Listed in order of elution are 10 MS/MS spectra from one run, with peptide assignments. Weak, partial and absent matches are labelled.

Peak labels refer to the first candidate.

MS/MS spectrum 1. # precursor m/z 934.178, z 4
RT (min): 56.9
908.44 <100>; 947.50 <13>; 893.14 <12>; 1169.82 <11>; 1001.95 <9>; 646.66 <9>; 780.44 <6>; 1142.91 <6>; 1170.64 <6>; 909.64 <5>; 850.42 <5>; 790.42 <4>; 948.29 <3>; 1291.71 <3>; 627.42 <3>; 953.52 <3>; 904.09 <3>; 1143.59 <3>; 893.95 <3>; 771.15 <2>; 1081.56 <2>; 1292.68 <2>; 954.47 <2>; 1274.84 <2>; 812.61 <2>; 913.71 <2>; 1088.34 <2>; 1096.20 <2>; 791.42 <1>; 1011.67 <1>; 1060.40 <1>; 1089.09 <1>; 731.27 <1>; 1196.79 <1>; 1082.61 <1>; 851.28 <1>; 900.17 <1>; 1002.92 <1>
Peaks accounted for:
627.42: y5
646.66: y10^2
790.42: y6
791.42: y6 13C
953.52: y7
954.47: y7 13C
1081.56: y8
1082.61: y8 13C
1143.59: a10
1291.71: y10
1292.68: y10 13C
First choice: [+57.0215]-DEDKDKVGNIEYFGMGGYYGFPLQYYPYYGK
Confidence: 20%
Alternatives: DEDKDKVGNIEYFGM[+57.0215]GGYYGFPLQYYPYYGK 10%; other 70%
Too few site-determining ions to place the modification firmly.

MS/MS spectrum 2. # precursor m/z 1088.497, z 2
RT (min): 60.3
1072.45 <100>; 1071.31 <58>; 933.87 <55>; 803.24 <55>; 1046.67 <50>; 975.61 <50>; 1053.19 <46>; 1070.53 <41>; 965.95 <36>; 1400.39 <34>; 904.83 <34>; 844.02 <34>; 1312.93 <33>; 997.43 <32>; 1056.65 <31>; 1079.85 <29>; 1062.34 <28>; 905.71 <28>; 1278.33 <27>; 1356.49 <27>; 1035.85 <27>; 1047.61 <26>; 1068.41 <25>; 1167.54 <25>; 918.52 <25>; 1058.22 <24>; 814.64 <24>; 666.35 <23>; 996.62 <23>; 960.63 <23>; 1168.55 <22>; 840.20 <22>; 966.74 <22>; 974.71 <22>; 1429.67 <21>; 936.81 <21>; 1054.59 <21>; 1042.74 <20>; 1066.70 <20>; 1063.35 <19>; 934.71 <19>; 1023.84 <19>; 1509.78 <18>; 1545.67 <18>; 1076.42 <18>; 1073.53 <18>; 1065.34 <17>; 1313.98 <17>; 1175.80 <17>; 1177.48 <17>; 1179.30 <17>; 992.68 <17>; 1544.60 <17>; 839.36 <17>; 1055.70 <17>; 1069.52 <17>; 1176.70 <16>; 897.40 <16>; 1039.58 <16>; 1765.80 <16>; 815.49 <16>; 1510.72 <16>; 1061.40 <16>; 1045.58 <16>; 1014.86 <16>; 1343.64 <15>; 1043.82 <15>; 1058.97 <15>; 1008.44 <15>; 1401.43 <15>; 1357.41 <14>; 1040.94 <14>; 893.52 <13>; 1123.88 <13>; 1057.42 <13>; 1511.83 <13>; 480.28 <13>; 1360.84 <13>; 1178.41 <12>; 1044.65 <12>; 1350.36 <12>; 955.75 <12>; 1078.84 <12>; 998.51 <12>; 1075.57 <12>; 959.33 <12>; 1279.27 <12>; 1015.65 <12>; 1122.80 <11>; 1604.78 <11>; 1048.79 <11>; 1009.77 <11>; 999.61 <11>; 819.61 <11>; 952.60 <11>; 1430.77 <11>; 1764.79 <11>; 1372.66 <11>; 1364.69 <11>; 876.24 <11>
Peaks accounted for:
480.28: y4
666.35: y5
893.52: y7
918.52: y15^2
1008.44: b9
1053.19: y8
1167.54: y9
1168.55: y9 13C
1429.67: y11
1430.77: y11 13C
1509.78: b13
1510.72: b13 13C
1544.60: y12
1545.67: y12 13C
1764.79: y14
First choice: LLLAGYDDFNC[+57.0215]NIWDAM[+15.9949]K isolated at M+1
Confidence: 60%
Alternatives: other 40%

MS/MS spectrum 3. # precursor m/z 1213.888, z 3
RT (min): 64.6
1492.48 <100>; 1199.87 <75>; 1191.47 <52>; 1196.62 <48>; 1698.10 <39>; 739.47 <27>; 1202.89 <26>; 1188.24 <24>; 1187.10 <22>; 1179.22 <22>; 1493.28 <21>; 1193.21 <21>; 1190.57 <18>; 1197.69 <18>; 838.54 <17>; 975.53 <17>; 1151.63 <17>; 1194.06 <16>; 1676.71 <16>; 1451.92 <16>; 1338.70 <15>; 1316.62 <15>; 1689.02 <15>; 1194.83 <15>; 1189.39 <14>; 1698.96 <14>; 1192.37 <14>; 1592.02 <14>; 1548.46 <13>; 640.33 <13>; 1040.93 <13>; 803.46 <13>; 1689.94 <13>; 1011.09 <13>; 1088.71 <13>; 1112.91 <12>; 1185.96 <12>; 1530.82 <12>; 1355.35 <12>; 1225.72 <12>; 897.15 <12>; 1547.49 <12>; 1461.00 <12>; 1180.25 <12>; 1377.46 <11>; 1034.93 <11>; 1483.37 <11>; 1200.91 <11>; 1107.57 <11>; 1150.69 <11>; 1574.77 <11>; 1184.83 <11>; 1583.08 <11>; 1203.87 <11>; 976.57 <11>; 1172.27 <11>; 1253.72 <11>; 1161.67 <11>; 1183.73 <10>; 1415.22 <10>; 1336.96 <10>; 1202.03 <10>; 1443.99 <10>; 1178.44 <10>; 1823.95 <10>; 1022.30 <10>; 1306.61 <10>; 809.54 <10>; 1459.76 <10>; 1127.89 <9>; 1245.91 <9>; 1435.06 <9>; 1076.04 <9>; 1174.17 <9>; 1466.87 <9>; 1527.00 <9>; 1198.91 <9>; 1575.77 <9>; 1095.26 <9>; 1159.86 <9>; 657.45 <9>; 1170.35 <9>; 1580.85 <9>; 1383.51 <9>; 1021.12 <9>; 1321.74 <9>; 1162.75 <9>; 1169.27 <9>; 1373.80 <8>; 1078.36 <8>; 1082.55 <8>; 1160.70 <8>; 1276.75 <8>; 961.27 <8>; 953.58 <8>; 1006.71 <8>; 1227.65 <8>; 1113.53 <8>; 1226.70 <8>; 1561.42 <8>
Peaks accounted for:
657.45: b5
739.47: y7
838.54: y8
953.58: y9
1082.55: y10
1095.26: y21^2
1151.63: y22^2
1225.72: b11
1226.70: b11 13C
1316.62: y12
1338.70: b12
1415.22: y27^2
1443.99: y28^2
1492.48: y29^2
1548.46: b29^2
1580.85: b14
1592.02: b30^2
1698.10: b32^2
First choice: [+43.0058]-FLSEHPGGEEVLLEQAGADATESFEDVGHSPDAR
Confidence: 45%
Alternatives: other 55%

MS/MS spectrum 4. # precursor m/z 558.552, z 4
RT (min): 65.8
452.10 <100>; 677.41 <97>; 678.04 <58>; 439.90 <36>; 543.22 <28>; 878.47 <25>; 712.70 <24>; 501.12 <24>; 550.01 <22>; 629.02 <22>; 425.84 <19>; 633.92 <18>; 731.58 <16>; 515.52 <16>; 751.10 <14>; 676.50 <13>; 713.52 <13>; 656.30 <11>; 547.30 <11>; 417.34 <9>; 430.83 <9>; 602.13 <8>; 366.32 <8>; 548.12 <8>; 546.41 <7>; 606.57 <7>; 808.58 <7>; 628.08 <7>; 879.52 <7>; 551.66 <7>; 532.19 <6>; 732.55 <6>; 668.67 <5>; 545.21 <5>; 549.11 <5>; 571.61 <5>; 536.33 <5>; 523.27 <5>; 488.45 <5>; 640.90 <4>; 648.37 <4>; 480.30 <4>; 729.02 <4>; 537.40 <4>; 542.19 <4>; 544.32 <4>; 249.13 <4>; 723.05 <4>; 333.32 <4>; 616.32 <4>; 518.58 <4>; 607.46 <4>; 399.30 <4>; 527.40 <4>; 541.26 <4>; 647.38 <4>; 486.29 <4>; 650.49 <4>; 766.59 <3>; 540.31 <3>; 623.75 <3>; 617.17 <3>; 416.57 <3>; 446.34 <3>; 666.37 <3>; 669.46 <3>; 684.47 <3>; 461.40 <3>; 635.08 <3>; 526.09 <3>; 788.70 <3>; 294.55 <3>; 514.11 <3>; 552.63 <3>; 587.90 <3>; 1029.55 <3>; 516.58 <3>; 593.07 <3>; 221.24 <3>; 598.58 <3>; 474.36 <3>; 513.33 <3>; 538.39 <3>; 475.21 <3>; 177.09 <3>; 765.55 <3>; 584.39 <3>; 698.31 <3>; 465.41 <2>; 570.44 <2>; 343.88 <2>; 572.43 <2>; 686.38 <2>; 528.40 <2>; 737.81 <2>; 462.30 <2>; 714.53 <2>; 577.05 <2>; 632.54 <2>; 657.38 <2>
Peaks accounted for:
333.32: b2
439.90: b7^2
446.34: b3
452.10: y12^3
501.12: y13^3
515.52: y9^2
543.22: y5
544.32: y5 13C
616.32: b5
629.02: y11^2
633.92: y17^3
656.30: y6
657.38: y6 13C
676.50: y18^3
677.41: y12^2
731.58: b6 or b12^2
751.10: y13^2
878.47: b7
879.52: b7 13C
1029.55: y9
First choice: [+57.0215]-FKLGLDFPNLPYLIDGSHK
Confidence: 80%
Alternatives: other 20%

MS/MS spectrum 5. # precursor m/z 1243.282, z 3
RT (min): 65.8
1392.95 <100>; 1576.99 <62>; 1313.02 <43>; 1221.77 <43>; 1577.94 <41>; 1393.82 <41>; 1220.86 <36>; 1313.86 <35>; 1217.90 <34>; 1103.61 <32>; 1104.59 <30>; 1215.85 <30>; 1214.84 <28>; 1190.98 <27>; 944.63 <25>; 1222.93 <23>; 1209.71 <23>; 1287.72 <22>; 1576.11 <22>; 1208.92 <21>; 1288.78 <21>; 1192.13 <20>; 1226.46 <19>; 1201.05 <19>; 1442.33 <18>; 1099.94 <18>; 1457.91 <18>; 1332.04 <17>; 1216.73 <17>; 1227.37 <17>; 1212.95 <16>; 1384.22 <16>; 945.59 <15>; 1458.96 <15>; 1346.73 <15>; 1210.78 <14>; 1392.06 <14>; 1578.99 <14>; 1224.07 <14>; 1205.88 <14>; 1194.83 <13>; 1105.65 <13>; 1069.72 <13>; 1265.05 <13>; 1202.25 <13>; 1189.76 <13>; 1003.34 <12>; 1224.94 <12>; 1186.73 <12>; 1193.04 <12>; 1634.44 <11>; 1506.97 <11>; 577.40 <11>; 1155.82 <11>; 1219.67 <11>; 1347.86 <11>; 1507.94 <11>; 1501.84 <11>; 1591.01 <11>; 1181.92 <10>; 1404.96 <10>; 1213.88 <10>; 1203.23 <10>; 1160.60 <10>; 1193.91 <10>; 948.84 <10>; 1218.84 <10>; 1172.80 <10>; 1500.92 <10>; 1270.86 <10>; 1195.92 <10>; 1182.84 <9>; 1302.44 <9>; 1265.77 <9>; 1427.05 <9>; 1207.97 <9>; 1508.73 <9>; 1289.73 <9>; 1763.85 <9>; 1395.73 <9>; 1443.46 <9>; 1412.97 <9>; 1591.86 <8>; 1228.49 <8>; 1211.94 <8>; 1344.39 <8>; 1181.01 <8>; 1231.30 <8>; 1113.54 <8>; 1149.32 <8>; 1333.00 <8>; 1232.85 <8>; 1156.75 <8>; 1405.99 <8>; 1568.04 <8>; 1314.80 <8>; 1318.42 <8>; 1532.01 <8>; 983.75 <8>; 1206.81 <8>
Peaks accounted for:
577.40: y4
944.63: b9
945.59: b9 13C
1103.61: y9
1172.80: y20^2
1220.86: y21^2
1232.85: y10
1287.72: b12
1288.78: b12 13C
1313.02: b24^2
1344.39: y23^2
1392.95: y24^2
1442.33: y25^2
1576.99: y28^2
1763.85: y15
First choice: KIGYNPATVPFVPISGWHGDN[+0.9840]MLEPSPNMPWFK
Confidence: 50%
Alternatives: KIGYNPATVPFVPISGWHGDNMLEPSPN[+0.9840]MPWFK 5%; other 45%
Too few site-determining ions to place the modification firmly.

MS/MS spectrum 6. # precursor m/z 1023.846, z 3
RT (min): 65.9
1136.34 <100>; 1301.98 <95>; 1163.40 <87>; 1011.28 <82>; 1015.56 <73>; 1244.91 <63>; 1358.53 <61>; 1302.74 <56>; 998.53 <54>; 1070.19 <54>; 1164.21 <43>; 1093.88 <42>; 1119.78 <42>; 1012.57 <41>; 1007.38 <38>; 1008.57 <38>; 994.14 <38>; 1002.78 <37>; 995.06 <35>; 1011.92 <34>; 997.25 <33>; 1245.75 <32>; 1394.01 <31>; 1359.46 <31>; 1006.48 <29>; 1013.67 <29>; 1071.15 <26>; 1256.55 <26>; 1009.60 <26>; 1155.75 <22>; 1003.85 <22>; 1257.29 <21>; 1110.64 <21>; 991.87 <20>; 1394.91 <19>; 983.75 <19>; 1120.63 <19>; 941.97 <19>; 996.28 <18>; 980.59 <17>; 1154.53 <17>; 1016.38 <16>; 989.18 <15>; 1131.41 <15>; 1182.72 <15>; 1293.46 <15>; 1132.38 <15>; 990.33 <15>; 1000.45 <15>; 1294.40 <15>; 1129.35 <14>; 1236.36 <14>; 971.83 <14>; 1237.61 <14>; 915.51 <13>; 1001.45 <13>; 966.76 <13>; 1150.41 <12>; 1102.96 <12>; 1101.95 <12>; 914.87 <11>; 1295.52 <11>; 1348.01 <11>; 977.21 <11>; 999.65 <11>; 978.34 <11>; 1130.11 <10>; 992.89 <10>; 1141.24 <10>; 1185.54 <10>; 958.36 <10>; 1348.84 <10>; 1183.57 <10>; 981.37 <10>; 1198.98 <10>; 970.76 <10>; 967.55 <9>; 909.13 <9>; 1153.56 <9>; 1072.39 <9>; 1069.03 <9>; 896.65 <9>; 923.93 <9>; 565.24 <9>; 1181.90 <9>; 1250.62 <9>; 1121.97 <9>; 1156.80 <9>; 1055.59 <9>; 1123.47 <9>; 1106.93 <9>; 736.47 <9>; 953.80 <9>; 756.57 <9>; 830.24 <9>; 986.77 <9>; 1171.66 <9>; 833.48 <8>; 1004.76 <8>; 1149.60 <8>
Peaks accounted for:
756.57: y6
833.48: y14^2
914.87: y15^2
1070.19: y17^2
1093.88: b19^2
1110.64: y9 or y18-H2O^2
1119.78: y18^2
1163.40: y19^2
1244.91: y20^2
1301.98: y21^2
1358.53: y22^2
1394.01: y23^2
First choice: LGLALNYSVFYYEIQNAPEQAC[+57.0215]H[+57.0215]LAK
Confidence: 55%
Alternatives: LGLALNYSVFYYEIQNAPE[+57.0215]QAC[+57.0215]HLAK 15%; other 30%
Too few site-determining ions to place the modification firmly.

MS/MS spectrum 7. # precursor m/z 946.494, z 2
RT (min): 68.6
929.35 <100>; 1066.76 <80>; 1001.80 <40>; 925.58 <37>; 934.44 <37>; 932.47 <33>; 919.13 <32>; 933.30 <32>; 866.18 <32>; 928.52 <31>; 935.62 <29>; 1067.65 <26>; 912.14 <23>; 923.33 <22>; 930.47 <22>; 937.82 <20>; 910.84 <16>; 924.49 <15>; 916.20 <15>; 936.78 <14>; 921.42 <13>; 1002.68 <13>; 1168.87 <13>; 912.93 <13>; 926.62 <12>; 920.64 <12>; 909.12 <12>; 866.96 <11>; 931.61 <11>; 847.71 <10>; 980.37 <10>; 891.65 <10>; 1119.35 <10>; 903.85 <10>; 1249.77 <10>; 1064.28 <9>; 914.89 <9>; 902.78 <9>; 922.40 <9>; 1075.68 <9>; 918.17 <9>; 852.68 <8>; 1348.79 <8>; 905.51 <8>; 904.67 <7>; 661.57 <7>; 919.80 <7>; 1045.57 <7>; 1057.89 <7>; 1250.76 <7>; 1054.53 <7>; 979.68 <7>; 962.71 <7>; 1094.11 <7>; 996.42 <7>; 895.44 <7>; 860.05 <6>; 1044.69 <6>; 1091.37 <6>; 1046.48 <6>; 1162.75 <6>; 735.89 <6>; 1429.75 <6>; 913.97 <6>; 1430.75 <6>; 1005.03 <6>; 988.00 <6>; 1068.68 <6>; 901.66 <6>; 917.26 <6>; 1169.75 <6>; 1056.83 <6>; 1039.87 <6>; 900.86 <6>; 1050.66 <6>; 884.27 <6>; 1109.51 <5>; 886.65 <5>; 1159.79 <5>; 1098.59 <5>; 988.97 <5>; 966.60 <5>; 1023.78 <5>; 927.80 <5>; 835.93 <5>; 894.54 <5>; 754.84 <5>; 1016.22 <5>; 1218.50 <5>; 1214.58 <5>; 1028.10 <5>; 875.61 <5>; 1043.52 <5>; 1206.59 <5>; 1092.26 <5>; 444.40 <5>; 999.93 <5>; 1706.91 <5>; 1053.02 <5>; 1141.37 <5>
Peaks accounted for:
847.71: y7
937.82: parent-H2O^2
1045.57: b9
1075.68: y9
1098.59: b10-H2O
1162.75: y10
1249.77: y11
1250.76: y11 13C
1348.79: y12
1706.91: y15
First choice: [+57.0215]-KNDEVSSLDAFLDLIR
Confidence: 15%
Alternatives: K[+57.0215]NDEVSSLDAFLDLIR 10%; KNDE[+57.0215]VSSLDAFLDLIR 10%; other 65%
Too few site-determining ions to place the modification firmly.

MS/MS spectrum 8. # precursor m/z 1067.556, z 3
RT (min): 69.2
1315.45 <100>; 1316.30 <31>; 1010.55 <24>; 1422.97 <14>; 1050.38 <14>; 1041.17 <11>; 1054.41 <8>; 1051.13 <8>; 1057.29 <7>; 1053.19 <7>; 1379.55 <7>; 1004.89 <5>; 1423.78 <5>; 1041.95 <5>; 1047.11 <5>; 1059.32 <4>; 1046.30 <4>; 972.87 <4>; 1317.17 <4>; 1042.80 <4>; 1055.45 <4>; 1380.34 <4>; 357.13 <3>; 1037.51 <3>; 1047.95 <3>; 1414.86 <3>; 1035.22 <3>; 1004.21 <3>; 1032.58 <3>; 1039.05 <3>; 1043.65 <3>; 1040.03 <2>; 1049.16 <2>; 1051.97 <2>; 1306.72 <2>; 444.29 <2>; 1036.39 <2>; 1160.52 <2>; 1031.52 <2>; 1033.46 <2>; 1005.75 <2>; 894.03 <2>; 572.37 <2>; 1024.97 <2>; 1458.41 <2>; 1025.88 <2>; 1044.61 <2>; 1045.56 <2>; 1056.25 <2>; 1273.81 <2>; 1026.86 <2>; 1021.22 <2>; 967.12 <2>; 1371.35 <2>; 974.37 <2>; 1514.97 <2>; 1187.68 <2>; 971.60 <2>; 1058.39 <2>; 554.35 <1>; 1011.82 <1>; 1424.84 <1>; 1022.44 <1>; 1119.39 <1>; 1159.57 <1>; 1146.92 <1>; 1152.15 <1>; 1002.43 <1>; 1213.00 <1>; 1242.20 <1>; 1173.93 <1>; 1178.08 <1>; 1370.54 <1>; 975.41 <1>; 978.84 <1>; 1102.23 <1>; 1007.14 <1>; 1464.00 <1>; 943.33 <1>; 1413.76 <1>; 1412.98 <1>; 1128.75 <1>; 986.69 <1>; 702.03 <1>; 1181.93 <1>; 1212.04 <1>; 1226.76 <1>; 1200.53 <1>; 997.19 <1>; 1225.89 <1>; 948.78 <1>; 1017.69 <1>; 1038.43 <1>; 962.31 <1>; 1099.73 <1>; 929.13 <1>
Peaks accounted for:
357.13: b3
444.29: b4
1010.55: y29^3
1037.51: b10-H2O
1038.43: b10-H2O 13C
1315.45: y25^2 or b12
1422.97: y27^2
First choice: [+43.0058]-ELASQPDVDGFLVGGASLKPEFVDIINAKQ
Confidence: 85%
Alternatives: other 15%
Formula: C143H226N36O47; Matched intensity: 37%

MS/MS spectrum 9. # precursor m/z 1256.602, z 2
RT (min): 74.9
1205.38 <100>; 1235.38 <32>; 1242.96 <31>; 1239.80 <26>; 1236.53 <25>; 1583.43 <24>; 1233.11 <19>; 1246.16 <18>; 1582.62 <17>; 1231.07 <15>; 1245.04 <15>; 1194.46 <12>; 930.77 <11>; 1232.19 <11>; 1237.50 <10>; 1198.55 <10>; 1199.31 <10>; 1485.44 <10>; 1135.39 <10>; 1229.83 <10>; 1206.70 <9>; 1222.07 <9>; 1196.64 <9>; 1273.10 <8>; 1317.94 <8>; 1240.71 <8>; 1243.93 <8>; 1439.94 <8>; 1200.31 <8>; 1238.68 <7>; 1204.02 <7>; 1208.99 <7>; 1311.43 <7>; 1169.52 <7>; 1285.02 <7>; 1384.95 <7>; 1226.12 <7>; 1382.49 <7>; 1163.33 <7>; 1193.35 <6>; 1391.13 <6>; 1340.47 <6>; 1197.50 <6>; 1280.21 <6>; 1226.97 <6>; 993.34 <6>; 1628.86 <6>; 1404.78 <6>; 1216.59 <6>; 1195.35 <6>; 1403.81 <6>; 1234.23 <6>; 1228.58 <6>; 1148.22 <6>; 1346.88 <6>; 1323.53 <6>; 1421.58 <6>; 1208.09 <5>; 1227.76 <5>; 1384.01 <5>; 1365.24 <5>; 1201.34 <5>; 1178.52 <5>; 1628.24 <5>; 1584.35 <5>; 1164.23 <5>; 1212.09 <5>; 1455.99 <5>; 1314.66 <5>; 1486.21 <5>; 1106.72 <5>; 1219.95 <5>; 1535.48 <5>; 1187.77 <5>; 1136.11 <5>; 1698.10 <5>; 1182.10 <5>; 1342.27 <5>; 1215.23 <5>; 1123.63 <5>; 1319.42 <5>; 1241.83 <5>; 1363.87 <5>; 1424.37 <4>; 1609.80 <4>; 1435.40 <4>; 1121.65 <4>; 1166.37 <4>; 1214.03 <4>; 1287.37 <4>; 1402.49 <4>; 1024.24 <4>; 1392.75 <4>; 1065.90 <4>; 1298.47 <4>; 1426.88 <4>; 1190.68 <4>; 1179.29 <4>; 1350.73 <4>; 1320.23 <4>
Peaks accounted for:
1421.58: b12-H2O
First choice: [+43.0058]-LLLAGYDDFNC[+57.0215]NVWDALKADR
Confidence: 35%
Alternatives: other 65%

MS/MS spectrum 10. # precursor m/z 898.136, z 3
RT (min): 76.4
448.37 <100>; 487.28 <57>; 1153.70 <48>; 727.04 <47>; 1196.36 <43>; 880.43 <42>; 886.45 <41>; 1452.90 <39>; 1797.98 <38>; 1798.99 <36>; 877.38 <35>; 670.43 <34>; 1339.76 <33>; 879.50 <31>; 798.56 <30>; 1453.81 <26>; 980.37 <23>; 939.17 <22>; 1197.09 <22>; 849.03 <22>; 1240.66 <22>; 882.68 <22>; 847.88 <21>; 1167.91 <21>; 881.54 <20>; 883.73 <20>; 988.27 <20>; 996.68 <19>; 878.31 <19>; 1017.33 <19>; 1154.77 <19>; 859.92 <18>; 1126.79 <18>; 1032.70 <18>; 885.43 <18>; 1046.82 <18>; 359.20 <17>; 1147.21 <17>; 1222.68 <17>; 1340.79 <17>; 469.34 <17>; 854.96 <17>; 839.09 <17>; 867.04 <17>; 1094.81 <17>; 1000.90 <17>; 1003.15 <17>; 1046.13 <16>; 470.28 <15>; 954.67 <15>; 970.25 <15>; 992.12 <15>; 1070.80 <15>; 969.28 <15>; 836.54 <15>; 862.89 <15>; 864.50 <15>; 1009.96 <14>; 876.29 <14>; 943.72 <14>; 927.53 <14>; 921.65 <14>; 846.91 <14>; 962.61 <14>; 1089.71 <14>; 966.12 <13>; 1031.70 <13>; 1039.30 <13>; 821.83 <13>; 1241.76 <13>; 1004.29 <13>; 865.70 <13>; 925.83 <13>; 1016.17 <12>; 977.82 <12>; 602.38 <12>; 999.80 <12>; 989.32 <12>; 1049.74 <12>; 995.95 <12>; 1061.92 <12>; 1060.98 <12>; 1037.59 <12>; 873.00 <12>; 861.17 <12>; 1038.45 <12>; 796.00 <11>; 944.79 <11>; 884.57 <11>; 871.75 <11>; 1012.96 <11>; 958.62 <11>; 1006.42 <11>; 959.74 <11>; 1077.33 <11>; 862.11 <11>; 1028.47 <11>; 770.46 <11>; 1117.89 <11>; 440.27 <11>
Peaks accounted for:
359.20: y3
440.27: b4
448.37: y8^2
469.34: y4-H2O
487.28: y4
602.38: y5
670.43: b11^2
727.04: b12^2
770.46: y13^2
798.56: y7
882.68: b8
939.17: b16-H2O^2
962.61: y16^2
996.68: b17^2 or y9
1012.96: y17^2
1046.13: b18^2
1070.80: y18^2
1094.81: b19-H2O^2
1153.70: b10
1154.77: b10 13C
1167.91: b20^2
1240.66: y11
1241.76: y11 13C
1339.76: b11
1340.79: b11 13C
1452.90: b12
1453.81: b12 13C
1797.98: b15
1798.99: b15 13C
First choice: [+43.0058]-LVALLDTLDRWIDETPPVDQPSR
Confidence: 85%
Alternatives: other 15%
Formula: C119H190N32O39; Matched intensity: 40%

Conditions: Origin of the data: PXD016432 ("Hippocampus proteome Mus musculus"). The material is from Mus musculus. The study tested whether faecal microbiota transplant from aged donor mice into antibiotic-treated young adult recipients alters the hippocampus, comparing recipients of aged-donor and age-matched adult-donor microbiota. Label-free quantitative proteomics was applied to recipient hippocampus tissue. The protease here was trypsin. MS instrument: Orbitrap Fusion ETD | fragmentation: CID. Fragments were measured at unit resolution, so match them within 0.5 m/z.